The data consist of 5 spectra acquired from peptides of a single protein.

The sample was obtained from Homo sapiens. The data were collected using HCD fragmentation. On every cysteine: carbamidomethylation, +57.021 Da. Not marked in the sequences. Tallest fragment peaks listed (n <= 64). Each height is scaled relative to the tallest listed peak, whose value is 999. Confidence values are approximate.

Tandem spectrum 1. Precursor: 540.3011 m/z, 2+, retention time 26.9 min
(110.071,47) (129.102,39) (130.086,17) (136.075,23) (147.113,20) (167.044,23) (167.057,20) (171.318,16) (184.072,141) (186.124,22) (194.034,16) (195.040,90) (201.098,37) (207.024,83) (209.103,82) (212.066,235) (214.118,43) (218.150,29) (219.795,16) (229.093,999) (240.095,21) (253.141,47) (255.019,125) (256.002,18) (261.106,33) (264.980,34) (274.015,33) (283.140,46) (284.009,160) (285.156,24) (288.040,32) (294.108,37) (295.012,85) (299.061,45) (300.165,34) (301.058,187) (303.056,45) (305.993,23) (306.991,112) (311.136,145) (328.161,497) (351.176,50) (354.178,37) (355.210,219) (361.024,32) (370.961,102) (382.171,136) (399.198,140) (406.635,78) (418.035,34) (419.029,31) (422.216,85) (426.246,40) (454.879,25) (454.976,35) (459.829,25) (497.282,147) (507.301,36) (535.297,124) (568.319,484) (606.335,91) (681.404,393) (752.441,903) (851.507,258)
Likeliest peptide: NNVAIAAAHAK
ID confidence: very high, 99%
Fragment annotation:
(110.071,47)[immonium H] (129.102,39)[y1-H2O] (130.086,17)[y1-NH3] (136.075,23)[n/a] (147.113,20)[y1] (167.044,23)[n/a] (167.057,20)[n/a] (171.318,16)[n/a] (184.072,141)[n/a] (186.124,22)[int NV-CO] (194.034,16)[n/a] (195.040,90)[n/a] (201.098,37)[a2] (207.024,83)[n/a] (209.103,82)[int AH] (212.066,235)[b2-NH3] (214.118,43)[int NV] (218.150,29)[y2] (219.795,16)[n/a] (229.093,999)[b2] (240.095,21)[n/a] (253.141,47)[n/a] (255.019,125)[n/a] (256.002,18)[n/a] (261.106,33)[n/a] (264.980,34)[n/a] (274.015,33)[n/a] (283.140,46)[n/a] (284.009,160)[n/a] (285.156,24)[int NVA] (288.040,32)[n/a] (294.108,37)[n/a] (295.012,85)[n/a] (299.061,45)[n/a] (300.165,34)[a3] (301.058,187)[n/a] (303.056,45)[n/a] (305.993,23)[n/a] (306.991,112)[n/a] (311.136,145)[b3-NH3] (328.161,497)[b3] (351.176,50)[int AAAH] (354.178,37)[n/a] (355.210,219)[y3] (361.024,32)[n/a] (370.961,102)[n/a] (382.171,136)[b4-NH3] (399.198,140)[b4] (406.635,78)[n/a] (418.035,34)[n/a] (419.029,31)[n/a] (422.216,85)[n/a] (426.246,40)[y4] (454.879,25)[n/a] (454.976,35)[n/a] (459.829,25)[n/a] (497.282,147)[y5] (507.301,36)[n/a] (535.297,124)[n/a] (568.319,484)[y6] (606.335,91)[n/a] (681.404,393)[y7] (752.441,903)[y8] (851.507,258)[y9]

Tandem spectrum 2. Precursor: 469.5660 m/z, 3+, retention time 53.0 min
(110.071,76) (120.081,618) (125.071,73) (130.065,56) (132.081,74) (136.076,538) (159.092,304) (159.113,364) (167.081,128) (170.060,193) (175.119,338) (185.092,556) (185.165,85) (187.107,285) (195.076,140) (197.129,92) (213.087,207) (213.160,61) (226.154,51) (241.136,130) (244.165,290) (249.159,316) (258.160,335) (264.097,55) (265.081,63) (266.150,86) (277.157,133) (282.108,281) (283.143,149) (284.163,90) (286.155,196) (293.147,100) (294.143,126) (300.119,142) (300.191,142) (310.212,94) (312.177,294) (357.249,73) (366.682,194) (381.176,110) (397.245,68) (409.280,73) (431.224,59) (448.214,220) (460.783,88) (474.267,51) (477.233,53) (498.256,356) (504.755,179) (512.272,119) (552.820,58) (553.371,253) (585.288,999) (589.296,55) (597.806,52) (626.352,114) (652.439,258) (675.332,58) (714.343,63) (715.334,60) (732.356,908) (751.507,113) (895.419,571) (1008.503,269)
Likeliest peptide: DPSVLYFSWHR
ID confidence: very high, 99%
Fragment annotation:
(110.071,76)[immonium H] (120.081,618)[immonium F] (125.071,73)[n/a] (130.065,56)[n/a] (132.081,74)[n/a] (136.076,538)[immonium Y] (159.092,304)[immonium W] (159.113,364)[int SV-CO] (167.081,128)[n/a] (170.060,193)[n/a] (175.119,338)[y1] (185.092,556)[a2] (185.165,85)[int VL-CO] (187.107,285)[int SV] (195.076,140)[b2-H2O] (197.129,92)[n/a] (213.087,207)[b2] (213.160,61)[int VL] (226.154,51)[n/a] (241.136,130)[n/a] (244.165,290)[n/a] (249.159,316)[int LY-CO] (258.160,335)[n/a] (264.097,55)[n/a] (265.081,63)[n/a] (266.150,86)[int PSV-H2O] (277.157,133)[int LY] (282.108,281)[b3-H2O] (283.143,149)[n/a] (284.163,90)[int PSV] (286.155,196)[n/a] (293.147,100)[y4^2] (294.143,126)[n/a] (300.119,142)[b3] (300.191,142)[int SVL] (310.212,94)[n/a] (312.177,294)[y2] (357.249,73)[n/a] (366.682,194)[y5^2] (381.176,110)[b4-H2O] (397.245,68)[int PSVL] (409.280,73)[n/a] (431.224,59)[y10^3] (448.214,220)[y6^2] (460.783,88)[n/a] (474.267,51)[n/a] (477.233,53)[n/a] (498.256,356)[y3] (504.755,179)[y7^2] (512.272,119)[b5] (552.820,58)[n/a] (553.371,253)[n/a] (585.288,999)[y4] (589.296,55)[y9-NH3^2] (597.806,52)[y9^2] (626.352,114)[n/a] (652.439,258)[n/a] (675.332,58)[b6] (714.343,63)[y5-H2O] (715.334,60)[y5-NH3] (732.356,908)[y5] (751.507,113)[n/a] (895.419,571)[y6] (1008.503,269)[y7]

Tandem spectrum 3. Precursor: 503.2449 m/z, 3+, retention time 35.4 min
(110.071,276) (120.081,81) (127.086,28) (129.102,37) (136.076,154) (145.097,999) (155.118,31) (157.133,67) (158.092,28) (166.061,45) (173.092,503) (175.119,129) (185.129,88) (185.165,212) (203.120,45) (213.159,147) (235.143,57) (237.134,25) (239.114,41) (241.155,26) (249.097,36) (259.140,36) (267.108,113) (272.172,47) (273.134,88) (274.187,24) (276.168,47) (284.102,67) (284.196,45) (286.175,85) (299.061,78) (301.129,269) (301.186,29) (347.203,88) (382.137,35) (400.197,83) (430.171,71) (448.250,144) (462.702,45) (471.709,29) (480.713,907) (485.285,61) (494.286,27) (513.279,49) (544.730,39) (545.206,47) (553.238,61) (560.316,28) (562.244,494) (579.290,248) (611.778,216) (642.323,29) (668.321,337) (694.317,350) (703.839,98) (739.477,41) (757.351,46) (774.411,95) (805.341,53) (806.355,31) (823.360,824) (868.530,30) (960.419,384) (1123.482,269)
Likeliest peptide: TALVYHEDMTATR
ID confidence: very high, 99%
Fragment annotation:
(110.071,276)[immonium H] (120.081,81)[n/a] (127.086,28)[n/a] (129.102,37)[n/a] (136.076,154)[immonium Y] (145.097,999)[a2] (155.118,31)[n/a] (157.133,67)[int AL-CO] (158.092,28)[y1-NH3] (166.061,45)[n/a] (173.092,503)[b2] (175.119,129)[y1] (185.129,88)[int AL] (185.165,212)[int LV-CO] (203.120,45)[n/a] (213.159,147)[int LV] (235.143,57)[n/a] (237.134,25)[n/a] (239.114,41)[int HE-CO] (241.155,26)[n/a] (249.097,36)[int HE-H2O] (259.140,36)[y2-NH3] (267.108,113)[int HE] (272.172,47)[n/a] (273.134,88)[int YH-CO] (274.187,24)[n/a] (276.168,47)[y2] (284.102,67)[n/a] (284.196,45)[int ALV] (286.175,85)[b3] (299.061,78)[n/a] (301.129,269)[int YH] (301.186,29)[n/a] (347.203,88)[y3] (382.137,35)[int HED] (400.197,83)[int VYH] (430.171,71)[int YHE] (448.250,144)[y4] (462.702,45)[n/a] (471.709,29)[y8-H2O^2] (480.713,907)[y8^2] (485.285,61)[n/a] (494.286,27)[n/a] (513.279,49)[int LVYH] (544.730,39)[n/a] (545.206,47)[n/a] (553.238,61)[y9-H2O^2] (560.316,28)[n/a] (562.244,494)[y9^2] (579.290,248)[y5] (611.778,216)[y10^2] (642.323,29)[n/a] (668.321,337)[y11^2] (694.317,350)[y6] (703.839,98)[y12^2] (739.477,41)[n/a] (757.351,46)[n/a] (774.411,95)[n/a] (805.341,53)[n/a] (806.355,31)[n/a] (823.360,824)[y7] (868.530,30)[n/a] (960.419,384)[y8] (1123.482,269)[y9]

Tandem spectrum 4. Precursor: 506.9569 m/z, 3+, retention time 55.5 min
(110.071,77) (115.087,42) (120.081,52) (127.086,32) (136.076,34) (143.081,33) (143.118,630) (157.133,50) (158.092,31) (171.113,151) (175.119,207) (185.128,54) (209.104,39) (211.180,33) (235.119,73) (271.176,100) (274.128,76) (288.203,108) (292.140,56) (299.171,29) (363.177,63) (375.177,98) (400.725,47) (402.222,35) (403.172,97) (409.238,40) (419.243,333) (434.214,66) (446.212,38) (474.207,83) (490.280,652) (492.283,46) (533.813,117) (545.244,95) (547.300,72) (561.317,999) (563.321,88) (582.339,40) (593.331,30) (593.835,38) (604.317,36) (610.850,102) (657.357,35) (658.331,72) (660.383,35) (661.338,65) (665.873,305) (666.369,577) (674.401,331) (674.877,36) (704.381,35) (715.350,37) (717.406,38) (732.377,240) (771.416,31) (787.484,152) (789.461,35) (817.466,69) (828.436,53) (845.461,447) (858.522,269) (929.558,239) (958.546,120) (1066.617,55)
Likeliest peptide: GLQGPHAALLAAMLR
ID confidence: very high, 99%
Fragment annotation:
(110.071,77)[immonium H] (115.087,42)[int AA-CO] (120.081,52)[n/a] (127.086,32)[n/a] (136.076,34)[n/a] (143.081,33)[int AA] (143.118,630)[a2] (157.133,50)[int AL-CO] (158.092,31)[y1-NH3] (171.113,151)[b2] (175.119,207)[y1] (185.128,54)[int AL] (209.104,39)[int HA] (211.180,33)[n/a] (235.119,73)[int PH] (271.176,100)[a3] (274.128,76)[n/a] (288.203,108)[y2] (292.140,56)[int GPH] (299.171,29)[b3] (363.177,63)[int GPHA] (375.177,98)[n/a] (400.725,47)[n/a] (402.222,35)[n/a] (403.172,97)[n/a] (409.238,40)[n/a] (419.243,333)[y3] (434.214,66)[n/a] (446.212,38)[n/a] (474.207,83)[n/a] (490.280,652)[y4] (492.283,46)[n/a] (533.813,117)[y10^2] (545.244,95)[n/a] (547.300,72)[n/a] (561.317,999)[y5] (563.321,88)[n/a] (582.339,40)[y11^2] (593.331,30)[n/a] (593.835,38)[n/a] (604.317,36)[n/a] (610.850,102)[y12^2] (657.357,35)[n/a] (658.331,72)[n/a] (660.383,35)[n/a] (661.338,65)[b7] (665.873,305)[n/a] (666.369,577)[y13-NH3^2] (674.401,331)[y6] (674.877,36)[y13^2] (704.381,35)[a8] (715.350,37)[b8-NH3] (717.406,38)[n/a] (732.377,240)[b8] (771.416,31)[n/a] (787.484,152)[y7] (789.461,35)[n/a] (817.466,69)[a9] (828.436,53)[b9-NH3] (845.461,447)[b9] (858.522,269)[y8] (929.558,239)[y9] (958.546,120)[b10] (1066.617,55)[y10]

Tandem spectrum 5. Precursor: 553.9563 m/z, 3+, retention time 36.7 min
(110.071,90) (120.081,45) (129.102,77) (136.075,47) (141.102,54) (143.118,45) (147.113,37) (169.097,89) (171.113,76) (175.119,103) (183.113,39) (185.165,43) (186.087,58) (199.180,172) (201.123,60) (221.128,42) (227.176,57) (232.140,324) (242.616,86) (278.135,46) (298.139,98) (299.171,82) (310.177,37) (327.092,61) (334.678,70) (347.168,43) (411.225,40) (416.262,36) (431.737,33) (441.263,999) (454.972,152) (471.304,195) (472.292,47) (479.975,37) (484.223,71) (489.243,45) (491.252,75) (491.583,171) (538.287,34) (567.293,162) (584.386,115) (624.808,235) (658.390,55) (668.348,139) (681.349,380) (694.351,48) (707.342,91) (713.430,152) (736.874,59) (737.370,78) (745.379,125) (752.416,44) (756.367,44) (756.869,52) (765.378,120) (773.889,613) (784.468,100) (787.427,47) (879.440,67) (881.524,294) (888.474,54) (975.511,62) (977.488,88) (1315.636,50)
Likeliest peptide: LGQLDRPPDLAHDGR
ID confidence: very high, 99%
Fragment annotation:
(110.071,90)[immonium H] (120.081,45)[n/a] (129.102,77)[n/a] (136.075,47)[n/a] (141.102,54)[n/a] (143.118,45)[a2] (147.113,37)[n/a] (169.097,89)[n/a] (171.113,76)[b2] (175.119,103)[y1] (183.113,39)[n/a] (185.165,43)[n/a] (186.087,58)[int GQ] (199.180,172)[n/a] (201.123,60)[n/a] (221.128,42)[n/a] (227.176,57)[n/a] (232.140,324)[y2] (242.616,86)[y4^2] (278.135,46)[y5^2] (298.139,98)[n/a] (299.171,82)[b3] (310.177,37)[n/a] (327.092,61)[n/a] (334.678,70)[y6^2] (347.168,43)[y3] (411.225,40)[n/a] (416.262,36)[n/a] (431.737,33)[n/a] (441.263,999)[n/a] (454.972,152)[n/a] (471.304,195)[n/a] (472.292,47)[n/a] (479.975,37)[n/a] (484.223,71)[y4] (489.243,45)[y9^2] (491.252,75)[n/a] (491.583,171)[n/a] (538.287,34)[n/a] (567.293,162)[y10^2] (584.386,115)[n/a] (624.808,235)[y11^2] (658.390,55)[n/a] (668.348,139)[y6] (681.349,380)[y12^2] (694.351,48)[n/a] (707.342,91)[n/a] (713.430,152)[n/a] (736.874,59)[n/a] (737.370,78)[n/a] (745.379,125)[y13^2] (752.416,44)[n/a] (756.367,44)[n/a] (756.869,52)[n/a] (765.378,120)[n/a] (773.889,613)[y14^2] (784.468,100)[n/a] (787.427,47)[n/a] (879.440,67)[n/a] (881.524,294)[n/a] (888.474,54)[n/a] (975.511,62)[n/a] (977.488,88)[y9] (1315.636,50)[n/a]

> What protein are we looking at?
Polyamine deacetylase HDAC10 (HDAC10, Q969S8).

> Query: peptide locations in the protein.
TALVYHEDMTATR (3-15), NNVAIAAAHAK (148-158), DPSVLYFSWHR (186-196), LGQLDRPPDLAHDGR (511-525), GLQGPHAALLAAMLR (584-598).

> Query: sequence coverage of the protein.
The coverage comes to 65 of 669 residues, or 10%.